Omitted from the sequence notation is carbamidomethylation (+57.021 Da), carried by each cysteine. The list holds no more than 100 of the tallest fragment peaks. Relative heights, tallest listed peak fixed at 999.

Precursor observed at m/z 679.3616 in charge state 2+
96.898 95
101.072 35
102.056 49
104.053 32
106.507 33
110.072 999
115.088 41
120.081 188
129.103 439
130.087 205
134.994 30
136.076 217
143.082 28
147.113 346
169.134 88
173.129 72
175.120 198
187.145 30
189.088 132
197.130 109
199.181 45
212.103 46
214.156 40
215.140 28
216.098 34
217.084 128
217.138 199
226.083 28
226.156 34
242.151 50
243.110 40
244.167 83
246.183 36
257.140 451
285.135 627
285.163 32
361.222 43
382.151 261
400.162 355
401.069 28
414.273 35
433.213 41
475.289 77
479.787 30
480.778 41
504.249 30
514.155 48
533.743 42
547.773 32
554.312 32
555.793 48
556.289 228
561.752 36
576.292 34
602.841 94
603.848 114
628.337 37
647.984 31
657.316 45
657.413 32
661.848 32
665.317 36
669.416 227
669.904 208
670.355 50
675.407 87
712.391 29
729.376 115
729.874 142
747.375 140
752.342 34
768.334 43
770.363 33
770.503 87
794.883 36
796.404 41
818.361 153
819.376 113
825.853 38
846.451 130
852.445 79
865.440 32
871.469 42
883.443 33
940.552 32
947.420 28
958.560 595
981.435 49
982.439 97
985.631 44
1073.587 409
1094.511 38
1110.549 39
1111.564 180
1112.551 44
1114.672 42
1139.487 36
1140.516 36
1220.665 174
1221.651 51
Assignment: HFDPSVSLQTVK [confident, 99%]
Mods: none | Chemical formula: C61H96N16O19 | Monoisotopic mass: 1356.7038 Da | Backbone bonds with an ion: 7 of 11 | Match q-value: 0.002 | Species: Mus musculus | Order not fixed by the main ion series: P4-V6, S7-L8, Q9-T10
Fragment annotation: immonium Q at 101.072; immonium H at 110.072; immonium F at 120.081; y1-H2O at 129.103; y1-NH3 at 130.087; y1 at 147.113; LQ-CO internal at 214.156; LQ internal at 242.151; y2 at 246.183; a2 at 257.140; b2 at 285.135; b3-H2O at 382.151; b3 at 400.162; b8-H2O++ at 433.213; y4 at 475.289; y9++ at 479.787; b10-H2O++ at 547.773; b6-H2O at 665.317; parent-H2O++ at 670.355; y6 at 675.407; b7-H2O at 752.342; b8 at 883.443; y9-H2O at 940.552; y9 at 958.560; y10 at 1073.587; b10 at 1112.551; y11 at 1220.665

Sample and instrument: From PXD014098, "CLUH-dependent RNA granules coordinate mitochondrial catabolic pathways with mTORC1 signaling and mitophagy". The sample was sourced from Mus musculus. The sample: material: primary hepatocytes; genotype: liver-specific Cluh knockout. The digesting enzyme was trypsin. Instrument and fragmentation method: Q Exactive, HCD.